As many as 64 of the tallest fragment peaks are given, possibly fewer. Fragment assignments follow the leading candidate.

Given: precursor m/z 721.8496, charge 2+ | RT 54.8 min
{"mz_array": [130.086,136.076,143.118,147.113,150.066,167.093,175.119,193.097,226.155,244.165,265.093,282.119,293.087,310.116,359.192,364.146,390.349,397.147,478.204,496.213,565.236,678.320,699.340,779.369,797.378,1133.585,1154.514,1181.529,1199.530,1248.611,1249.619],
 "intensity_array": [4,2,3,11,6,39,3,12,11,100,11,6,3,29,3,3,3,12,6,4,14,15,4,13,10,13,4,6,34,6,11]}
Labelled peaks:
- y1 +K, 147.113
- y2 +P, 244.165
- y3 +D, 359.192
- y10, 1133.585
- y11 +D, 1248.611
- b2 +[+57.0215]-HD, 310.116
- b3 +S, 397.147
- b4 +V, 496.213
- b7 +SLT, 797.378
- b10 +WTD, 1199.530
- y1-NH3, 130.086
- y2-H2O, 226.155
- b4-H2O, 478.204
- b5-H2O, 565.236
- b6-H2O, 678.320
- b7-H2O, 779.369
- b10-H2O, 1181.529
- a1, 167.093
- a2, 282.119
First choice: [+57.0215]-HDSVSLTWTDPK - about even, 45%; alternatively H[+57.0215]DSVSLTWTDPK - about even, 40%
Localization is not certain.
Taxon: Mus musculus
Neutral mass: 1441.685 Da

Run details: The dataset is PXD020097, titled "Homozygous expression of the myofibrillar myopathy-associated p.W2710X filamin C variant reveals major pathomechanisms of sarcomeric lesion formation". Source organism: Mus musculus. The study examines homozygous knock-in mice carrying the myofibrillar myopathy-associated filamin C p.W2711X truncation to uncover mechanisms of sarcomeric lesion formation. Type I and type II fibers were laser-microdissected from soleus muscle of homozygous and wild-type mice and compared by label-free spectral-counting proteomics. Recorded for this sample: material: soleus muscle fiber sarcoplasm, laser-microdissected; extract: tryptic digest. Cleaved with trypsin. Measured on Q Exactive.